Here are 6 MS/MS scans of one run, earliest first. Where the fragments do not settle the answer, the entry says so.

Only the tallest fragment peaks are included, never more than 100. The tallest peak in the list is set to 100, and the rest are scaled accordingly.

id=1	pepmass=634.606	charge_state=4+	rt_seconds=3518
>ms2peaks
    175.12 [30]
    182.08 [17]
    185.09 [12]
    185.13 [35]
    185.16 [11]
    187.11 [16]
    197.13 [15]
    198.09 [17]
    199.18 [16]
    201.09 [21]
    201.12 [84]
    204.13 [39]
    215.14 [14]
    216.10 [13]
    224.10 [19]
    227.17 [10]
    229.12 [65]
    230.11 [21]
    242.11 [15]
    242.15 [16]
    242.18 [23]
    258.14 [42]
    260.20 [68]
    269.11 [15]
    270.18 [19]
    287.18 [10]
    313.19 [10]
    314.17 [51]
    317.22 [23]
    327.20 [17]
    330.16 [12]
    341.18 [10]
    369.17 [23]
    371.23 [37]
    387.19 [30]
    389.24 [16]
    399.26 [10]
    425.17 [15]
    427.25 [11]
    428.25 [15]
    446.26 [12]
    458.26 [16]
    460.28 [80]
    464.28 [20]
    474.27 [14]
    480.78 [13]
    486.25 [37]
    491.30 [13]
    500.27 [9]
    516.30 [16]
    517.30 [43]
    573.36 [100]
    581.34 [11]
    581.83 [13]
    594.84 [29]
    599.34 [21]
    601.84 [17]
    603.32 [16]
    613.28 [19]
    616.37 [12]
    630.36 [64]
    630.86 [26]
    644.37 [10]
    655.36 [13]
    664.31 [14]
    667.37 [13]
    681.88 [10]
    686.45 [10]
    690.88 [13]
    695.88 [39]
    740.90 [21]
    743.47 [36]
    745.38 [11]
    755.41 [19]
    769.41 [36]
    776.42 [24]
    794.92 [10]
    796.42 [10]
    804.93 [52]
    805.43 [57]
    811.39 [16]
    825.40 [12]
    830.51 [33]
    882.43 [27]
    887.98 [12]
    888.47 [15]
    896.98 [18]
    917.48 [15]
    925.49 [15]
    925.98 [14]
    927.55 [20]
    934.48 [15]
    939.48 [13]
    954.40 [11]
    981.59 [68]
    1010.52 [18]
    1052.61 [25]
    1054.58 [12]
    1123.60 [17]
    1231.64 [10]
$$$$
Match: VETGVIKPGIH[Carbamidomethyl]AMFAPSGIIAEIK - 60%; or VETGVIK[Carbamidomethyl]PGIHAMFAPSGIIAEIK - 10%; or anything else - 30%
Annotation, taking the likeliest candidate:
| m/z | ion |
|---|---|
| 260.20 | y(2) |
| 389.24 | y(3) |
| 460.28 | y(4) |
| 573.36 | y(5) |
| 287.18 | y(5)++ |
| 686.45 | y(6) |
| 743.47 | y(7) |
| 927.55 | y(9) |
| 464.28 | y(9)++ |
| 229.12 | b(2) |
| 330.16 | b(3) |
| 387.19 | b(4) |
| 486.25 | b(5) |
| 599.34 | b(6) |
| 594.84 | b(11)++ |
| 630.36 | b(12)++ |
| 695.88 | b(13)++ |
| 769.41 | b(14)++ |
| 804.93 | b(15)++ |
| 896.98 | b(17)++ |
| 925.49 | b(18)++ |
| 242.18 | y(2)-H2O |
| 371.23 | y(3)-H2O |
| 369.17 | b(4)-H2O |
| 796.42 | b(15)-NH3++ |
| 887.98 | b(17)-H2O++ |
| 201.12 | a(2) |
| 458.26 | a(5) |
| 185.09 | int PS |
| 185.13 | int IA |
| 199.18 | int II-CO |
| 201.09 | int AE |
| 224.10 | int PSG-H2O |
| 227.17 | int II |
| 242.11 | int PSG |
| 258.14 | int TGV |
| 270.18 | int GVI |
| 314.17 | int IAE |
| 427.25 | int IIAE |
| 805.43 | b(15)++ M+1 |
| 888.47 | b(17)-H2O++ M+1 |

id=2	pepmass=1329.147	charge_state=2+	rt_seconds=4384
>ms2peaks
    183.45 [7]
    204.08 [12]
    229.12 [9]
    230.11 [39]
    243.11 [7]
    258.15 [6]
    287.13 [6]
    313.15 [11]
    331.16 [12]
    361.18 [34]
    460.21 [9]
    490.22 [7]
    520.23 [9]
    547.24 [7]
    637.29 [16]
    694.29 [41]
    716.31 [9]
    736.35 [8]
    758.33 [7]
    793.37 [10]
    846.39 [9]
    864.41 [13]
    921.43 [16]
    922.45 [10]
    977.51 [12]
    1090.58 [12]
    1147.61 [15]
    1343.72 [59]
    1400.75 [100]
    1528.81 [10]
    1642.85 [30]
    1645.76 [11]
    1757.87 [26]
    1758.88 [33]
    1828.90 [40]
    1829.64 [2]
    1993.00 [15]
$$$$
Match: no peptide assigned

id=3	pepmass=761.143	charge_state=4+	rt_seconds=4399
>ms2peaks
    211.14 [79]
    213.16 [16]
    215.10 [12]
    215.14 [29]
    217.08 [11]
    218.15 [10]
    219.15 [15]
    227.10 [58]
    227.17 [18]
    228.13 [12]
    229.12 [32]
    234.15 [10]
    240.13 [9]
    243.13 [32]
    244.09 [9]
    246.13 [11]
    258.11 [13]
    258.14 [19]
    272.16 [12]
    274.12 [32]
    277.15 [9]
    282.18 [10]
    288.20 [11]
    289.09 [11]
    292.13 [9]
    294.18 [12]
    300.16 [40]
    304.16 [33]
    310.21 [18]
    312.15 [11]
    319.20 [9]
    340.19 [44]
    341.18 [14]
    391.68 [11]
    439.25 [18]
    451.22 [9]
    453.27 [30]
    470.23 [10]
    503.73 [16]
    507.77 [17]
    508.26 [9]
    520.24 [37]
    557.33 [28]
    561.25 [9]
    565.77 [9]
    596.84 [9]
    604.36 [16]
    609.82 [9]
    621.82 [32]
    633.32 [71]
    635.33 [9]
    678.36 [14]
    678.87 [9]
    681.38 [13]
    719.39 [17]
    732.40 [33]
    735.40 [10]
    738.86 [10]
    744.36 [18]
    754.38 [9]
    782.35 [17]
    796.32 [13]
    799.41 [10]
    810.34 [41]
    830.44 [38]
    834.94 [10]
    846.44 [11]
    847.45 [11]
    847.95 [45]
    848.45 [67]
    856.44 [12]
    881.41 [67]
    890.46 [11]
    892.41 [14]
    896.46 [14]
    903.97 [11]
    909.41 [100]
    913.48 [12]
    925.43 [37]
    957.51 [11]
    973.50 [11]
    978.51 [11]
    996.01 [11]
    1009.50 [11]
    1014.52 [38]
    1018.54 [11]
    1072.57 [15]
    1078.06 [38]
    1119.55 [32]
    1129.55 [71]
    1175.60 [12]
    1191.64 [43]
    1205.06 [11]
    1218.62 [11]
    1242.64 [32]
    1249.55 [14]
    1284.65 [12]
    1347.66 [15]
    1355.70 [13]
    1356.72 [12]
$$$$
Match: IC[Carbamidomethyl]QESGLVPIVEPEILIDGTHDLATTAK plus a sodium ion in place of a proton (+21.982 Da), site not determined - 90%
Annotation:
| m/z | ion |
|---|---|
| 218.15 | y(2) |
| 319.20 | y(3) |
| 604.36 | y(6) |
| 719.39 | y(7) |
| 856.44 | y(8) |
| 957.51 | y(9) |
| 1014.52 | y(10) |
| 507.77 | y(10)++ |
| 1129.55 | y(11) |
| 1242.64 | y(12) |
| 621.82 | y(12)++ |
| 1355.70 | y(13) |
| 678.36 | y(13)++ |
| 799.41 | y(15)++ |
| 847.95 | y(16)++ |
| 1018.54 | y(19)++ |
| 830.44 | y(24)+++ |
| 274.12 | b(2) |
| 810.34 | b(7) |
| 909.41 | b(8) |
| 1119.55 | b(10) |
| 1218.62 | b(11) |
| 1347.66 | b(12) |
| 903.97 | y(17)-NH3++ |
| 246.13 | a(2) |
| 881.41 | a(8) |
| 240.13 | int SGL-H2O |
| 258.14 | int SGL |
| 300.16 | int DLA |
| 310.21 | int LVP |
| 340.19 | int PEI |
| 439.25 | int PIVE |
| 453.27 | int PEIL |
| 681.38 | int PEILID |
| 848.45 | y(16)++ M+1 |

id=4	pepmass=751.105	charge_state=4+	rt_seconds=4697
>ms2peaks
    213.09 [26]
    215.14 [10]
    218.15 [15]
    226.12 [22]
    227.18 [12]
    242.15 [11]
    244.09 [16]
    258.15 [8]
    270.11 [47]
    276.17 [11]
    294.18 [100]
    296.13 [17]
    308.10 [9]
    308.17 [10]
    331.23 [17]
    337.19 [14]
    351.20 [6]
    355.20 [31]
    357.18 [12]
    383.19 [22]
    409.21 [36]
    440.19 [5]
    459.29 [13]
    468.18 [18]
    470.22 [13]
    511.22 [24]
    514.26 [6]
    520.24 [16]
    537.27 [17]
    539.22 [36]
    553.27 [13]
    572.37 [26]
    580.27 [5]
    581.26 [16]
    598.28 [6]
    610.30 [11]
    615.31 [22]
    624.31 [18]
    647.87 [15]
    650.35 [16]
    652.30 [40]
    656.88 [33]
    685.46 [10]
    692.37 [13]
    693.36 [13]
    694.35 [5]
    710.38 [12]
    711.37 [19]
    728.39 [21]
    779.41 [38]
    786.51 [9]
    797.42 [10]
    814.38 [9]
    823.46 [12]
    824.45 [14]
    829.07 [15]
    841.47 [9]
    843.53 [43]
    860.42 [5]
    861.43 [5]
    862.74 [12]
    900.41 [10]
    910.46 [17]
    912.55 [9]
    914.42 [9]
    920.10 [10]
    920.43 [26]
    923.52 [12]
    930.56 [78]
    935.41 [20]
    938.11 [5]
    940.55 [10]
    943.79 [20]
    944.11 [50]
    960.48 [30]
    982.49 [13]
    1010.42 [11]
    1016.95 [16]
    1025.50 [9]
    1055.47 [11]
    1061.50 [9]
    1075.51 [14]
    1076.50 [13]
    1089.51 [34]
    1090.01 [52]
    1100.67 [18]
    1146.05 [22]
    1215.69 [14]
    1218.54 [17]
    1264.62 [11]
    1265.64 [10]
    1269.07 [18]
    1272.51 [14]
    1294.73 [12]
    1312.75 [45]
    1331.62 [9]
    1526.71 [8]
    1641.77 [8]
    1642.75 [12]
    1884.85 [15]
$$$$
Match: none found

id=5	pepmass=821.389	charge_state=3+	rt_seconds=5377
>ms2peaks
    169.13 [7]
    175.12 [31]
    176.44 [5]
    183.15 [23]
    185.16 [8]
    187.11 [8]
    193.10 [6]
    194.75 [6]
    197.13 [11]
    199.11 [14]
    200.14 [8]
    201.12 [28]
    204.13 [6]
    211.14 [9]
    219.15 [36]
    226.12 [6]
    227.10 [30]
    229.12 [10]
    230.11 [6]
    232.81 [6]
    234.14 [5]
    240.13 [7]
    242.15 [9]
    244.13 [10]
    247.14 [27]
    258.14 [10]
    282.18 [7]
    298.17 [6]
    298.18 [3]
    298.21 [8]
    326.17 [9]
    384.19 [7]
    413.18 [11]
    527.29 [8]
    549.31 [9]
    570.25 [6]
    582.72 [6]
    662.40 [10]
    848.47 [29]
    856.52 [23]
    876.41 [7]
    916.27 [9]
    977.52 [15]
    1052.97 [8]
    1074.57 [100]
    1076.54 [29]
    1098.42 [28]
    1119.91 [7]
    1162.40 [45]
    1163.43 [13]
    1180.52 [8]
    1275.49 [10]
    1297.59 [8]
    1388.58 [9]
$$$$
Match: VFIM[Oxidation]DNC[Carbamidomethyl]EDILPEWLQFVR plus a sodium ion in place of a proton (+21.982 Da), site not determined - 90%
Annotation:
| m/z | ion |
|---|---|
| 175.12 | y(1) |
| 549.31 | y(4) |
| 662.40 | y(5) |
| 848.47 | y(6) |
| 977.52 | y(7) |
| 1074.57 | y(8) |
| 247.14 | b(2) |
| 1162.40 | b(9) |
| 1275.49 | b(10) |
| 1388.58 | b(11) |
| 1098.42 | b(9)-CH4SO |
| 219.15 | a(2) |
| 183.15 | int LP-CO |
| 199.11 | int PE-CO |
| 201.12 | int DI-CO |
| 211.14 | int LP |
| 227.10 | int PE |
| 229.12 | int DI |
| 242.15 | int LQ |

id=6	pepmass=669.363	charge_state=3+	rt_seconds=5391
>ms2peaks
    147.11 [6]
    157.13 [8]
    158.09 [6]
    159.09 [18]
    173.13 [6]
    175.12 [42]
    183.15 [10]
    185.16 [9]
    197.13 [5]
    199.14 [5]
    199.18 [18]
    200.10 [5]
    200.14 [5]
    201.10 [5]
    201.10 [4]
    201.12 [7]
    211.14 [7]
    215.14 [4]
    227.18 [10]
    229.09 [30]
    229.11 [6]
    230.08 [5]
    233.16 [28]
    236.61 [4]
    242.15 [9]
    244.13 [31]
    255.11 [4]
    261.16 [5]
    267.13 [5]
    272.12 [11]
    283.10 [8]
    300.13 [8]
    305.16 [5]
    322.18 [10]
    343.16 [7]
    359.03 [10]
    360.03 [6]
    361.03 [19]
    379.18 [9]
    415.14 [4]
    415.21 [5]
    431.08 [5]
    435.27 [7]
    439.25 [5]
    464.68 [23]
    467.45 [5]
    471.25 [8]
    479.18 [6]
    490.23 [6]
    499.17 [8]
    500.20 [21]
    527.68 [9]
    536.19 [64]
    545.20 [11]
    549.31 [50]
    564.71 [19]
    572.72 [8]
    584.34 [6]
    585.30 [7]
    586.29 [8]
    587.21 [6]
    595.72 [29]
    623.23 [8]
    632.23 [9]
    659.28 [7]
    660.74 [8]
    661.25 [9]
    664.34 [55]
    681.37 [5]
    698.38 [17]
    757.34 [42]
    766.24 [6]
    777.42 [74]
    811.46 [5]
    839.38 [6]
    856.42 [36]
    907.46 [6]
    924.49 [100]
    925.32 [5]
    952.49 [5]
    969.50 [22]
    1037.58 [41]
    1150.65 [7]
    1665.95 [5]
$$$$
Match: [Carbamidomethyl]-DVNKQDVLLFIDNIFR - 40%; or D[Carbamidomethyl]VNKQDVLLFIDNIFR - 20%; or DVNKQD[Carbamidomethyl]VLLFIDNIFR - 10%; or anything else - 30%
Annotation, taking the likeliest candidate:
| m/z | ion |
|---|---|
| 175.12 | y(1) |
| 322.18 | y(2) |
| 435.27 | y(3) |
| 549.31 | y(4) |
| 664.34 | y(5) |
| 777.42 | y(6) |
| 924.49 | y(7) |
| 1037.58 | y(8) |
| 1150.65 | y(9) |
| 272.12 | b(2) |
| 757.34 | b(6) |
| 379.18 | b(6)++ |
| 856.42 | b(7) |
| 969.50 | b(8) |
| 158.09 | y(1)-NH3 |
| 305.16 | y(2)-NH3 |
| 907.46 | y(7)-NH3 |
| 839.38 | b(7)-NH3 |
| 244.13 | a(2) |
| 199.18 | int LL-CO |
| 227.18 | int LL |
| 230.08 | int DN |
| 233.16 | int LF-CO |
| 261.16 | int LF |
| 343.16 | int QDV |
| 471.25 | int KQDV |
| 490.23 | int FIDN |

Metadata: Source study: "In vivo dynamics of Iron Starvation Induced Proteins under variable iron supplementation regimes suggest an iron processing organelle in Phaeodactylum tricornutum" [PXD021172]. Sample origin: Phaeodactylum tricornutum. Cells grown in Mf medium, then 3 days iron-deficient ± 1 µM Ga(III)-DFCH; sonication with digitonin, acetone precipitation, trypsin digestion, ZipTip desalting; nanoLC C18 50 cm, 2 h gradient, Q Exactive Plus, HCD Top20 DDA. Sample conditions: material: cells. The proteins were cleaved with trypsin. Recorded on Q Exactive Plus.